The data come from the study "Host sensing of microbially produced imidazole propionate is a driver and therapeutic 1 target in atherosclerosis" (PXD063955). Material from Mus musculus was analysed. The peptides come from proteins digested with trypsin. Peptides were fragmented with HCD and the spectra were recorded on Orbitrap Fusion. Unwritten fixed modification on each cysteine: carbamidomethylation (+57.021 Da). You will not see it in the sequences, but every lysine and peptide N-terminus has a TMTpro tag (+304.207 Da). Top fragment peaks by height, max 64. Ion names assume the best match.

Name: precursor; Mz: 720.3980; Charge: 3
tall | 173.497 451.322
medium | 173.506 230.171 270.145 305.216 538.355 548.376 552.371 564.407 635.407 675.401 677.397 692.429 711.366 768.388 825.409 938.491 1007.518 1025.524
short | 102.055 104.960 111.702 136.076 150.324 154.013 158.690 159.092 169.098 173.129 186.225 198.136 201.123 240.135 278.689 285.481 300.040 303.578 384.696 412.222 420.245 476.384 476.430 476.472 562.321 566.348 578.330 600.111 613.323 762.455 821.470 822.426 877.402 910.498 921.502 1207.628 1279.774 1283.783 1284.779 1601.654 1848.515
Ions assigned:
451.322: y1
825.409: b6
692.429: y4
538.355: y2
635.407: y3
938.491: b7
1025.524: b8
711.366: b4
768.388: b5
305.216: tag ion
675.401: y4-NH3
1007.518: b8-H2O
136.076: immonium Y
1207.628: b10-H2O
821.470: y5
910.498: a7
420.245: b1
102.055: immonium E
Candidate sequences: {"DAGYGGLSLSIEGPSK": "99%"}
Monoisotopic mass: 2158.1767 Da
Explained intensity: 40%
Protein: Filamin-A (Flna, Q8BTM8)
Location: 2074-2089
Taxon: Mus musculus
Observed mass: 2158.172 Da
Stretches of unproven order: A2-Y4, L9-I11